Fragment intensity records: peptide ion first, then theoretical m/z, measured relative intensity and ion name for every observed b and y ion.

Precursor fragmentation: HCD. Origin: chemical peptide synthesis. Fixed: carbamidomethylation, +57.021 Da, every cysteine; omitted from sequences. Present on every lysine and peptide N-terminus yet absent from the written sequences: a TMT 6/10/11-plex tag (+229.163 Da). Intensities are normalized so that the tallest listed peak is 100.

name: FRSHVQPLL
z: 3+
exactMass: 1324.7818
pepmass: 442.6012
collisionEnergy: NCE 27
m_z: [132.102, 342.239, 379.219, 428.753, 492.782, 541.309, 597.851]
i: [6, 2, 2, 7, 100, 6, 16]
annotation: ["y1", "y3", "b4++", "b5++", "b6++", "b7++", "b8++"]

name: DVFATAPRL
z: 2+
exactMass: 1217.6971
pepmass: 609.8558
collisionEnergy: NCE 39
m_z: [345.197, 385.256, 444.266, 456.293, 544.309, 557.341, 591.334, 628.378, 662.371, 763.419, 775.446, 834.456, 874.515]
i: [100, 21, 51, 11, 21, 11, 49, 13, 58, 43, 21, 26, 42]
annotation: ["b1", "y3", "b2", "y4", "b8++", "y5", "b3", "y6", "b4", "b5", "y7", "b6", "y8"]

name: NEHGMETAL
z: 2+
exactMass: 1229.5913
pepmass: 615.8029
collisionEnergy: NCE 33
m_z: [132.102, 203.139, 304.187, 334.172, 344.213, 399.692, 464.213, 473.256, 514.737, 550.256, 610.315, 667.336, 798.377, 927.419, 1028.467]
i: [4, 7, 3, 65, 1, 36, 100, 12, 74, 32, 22, 13, 10, 9, 1]
annotation: ["y1", "y2", "y3", "b4++", "b1", "b5++", "b6++", "b2", "b7++", "b8++", "b3", "b4", "b5", "b6", "b7"]

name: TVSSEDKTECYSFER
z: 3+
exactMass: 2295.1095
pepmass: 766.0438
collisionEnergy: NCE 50
m_z: [175.119, 226.119, 304.162, 331.218, 430.286, 451.230, 517.318, 538.262, 603.343, 604.350, 653.866, 701.325, 718.388, 733.393, 848.420, 861.356, 990.399, 1091.446]
i: [100, 12, 10, 76, 31, 7, 23, 13, 8, 12, 3, 10, 5, 11, 34, 14, 6, 6]
annotation: ["y1", "y3++", "y2", "b1", "b2", "y3", "b3", "y4", "b7++", "b4", "b8++", "y5", "b9++", "b5", "b6", "y6", "y7", "y8"]

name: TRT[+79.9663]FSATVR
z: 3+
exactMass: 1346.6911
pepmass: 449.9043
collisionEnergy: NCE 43
m_z: [175.119, 244.163, 274.187, 331.218, 334.670, 375.235, 446.272, 487.319, 533.304, 680.373]
i: [100, 29, 16, 16, 5, 23, 30, 5, 50, 23]
annotation: ["y1", "b2++", "y2", "b1", "b3++", "y3", "y4", "b2", "y5", "y6"]

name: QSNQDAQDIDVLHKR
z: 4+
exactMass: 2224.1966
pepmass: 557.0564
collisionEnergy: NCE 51
m_z: [175.119, 178.130, 266.692, 335.222, 358.229, 391.764, 441.298, 445.261, 498.811, 555.353, 559.304, 612.867, 669.436, 687.362, 782.520, 802.389, 873.426, 881.588, 996.615]
i: [30, 1, 1, 5, 100, 6, 26, 44, 8, 7, 36, 5, 4, 5, 4, 15, 1, 3, 3]
annotation: ["y1", "y2+++", "y2++", "y3++", "b1", "y4++", "y5++", "b2", "y6++", "y7++", "b3", "y8++", "y3", "b4", "y4", "b5", "b6", "y5", "y6"]

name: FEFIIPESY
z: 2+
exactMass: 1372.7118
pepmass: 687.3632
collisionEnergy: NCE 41
m_z: [182.081, 269.113, 377.239, 495.209, 506.281, 653.350, 766.434, 879.518]
i: [16, 9, 10, 5, 59, 100, 50, 9]
annotation: ["y1", "y2", "b1", "y4", "b2", "b3", "b4", "b5"]

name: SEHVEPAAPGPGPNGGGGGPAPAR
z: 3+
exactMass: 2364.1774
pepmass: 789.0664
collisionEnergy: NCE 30
m_z: [175.119, 292.156, 341.690, 343.209, 406.211, 446.245, 454.737, 490.256, 504.254, 511.299, 525.775, 532.765, 568.320, 581.292, 583.304, 609.802, 625.342, 658.329, 682.363, 693.847, 739.385, 777.892, 796.406, 811.415, 908.468, 910.449, 979.505, 1007.502, 1050.542, 1060.522, 1064.523, 1161.576, 1204.616, 1218.597, 1315.650, 1386.687]
i: [12, 12, 4, 7, 40, 10, 29, 24, 12, 3, 19, 6, 3, 61, 27, 14, 4, 100, 34, 14, 12, 6, 21, 66, 3, 8, 29, 23, 61, 3, 14, 21, 9, 20, 56, 6]
annotation: ["y1", "b3++", "b4++", "y3", "b5++", "b2", "b6++", "b7++", "y12++", "y5", "b8++", "y13++", "y6", "y14++", "b3", "y15++", "y7", "y16++", "y8", "y17++", "y9", "y19++", "y10", "b5", "b6", "y11", "b7", "y12", "b8", "b22++", "y13", "y14", "b10", "y15", "y16", "y17"]

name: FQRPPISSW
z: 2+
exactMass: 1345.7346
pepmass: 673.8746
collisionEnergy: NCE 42
m_z: [205.097, 292.129, 377.239, 379.161, 379.729, 428.256, 484.798, 505.297, 528.314, 571.830, 589.298, 661.398, 686.351, 842.452, 855.504, 970.510]
i: [48, 24, 74, 4, 9, 9, 7, 59, 7, 11, 15, 13, 100, 9, 4, 13]
annotation: ["y1", "y2", "b1", "y3", "b4++", "b5++", "b6++", "b2", "b7++", "b8++", "y5", "b3", "y6", "y7", "b5", "y8"]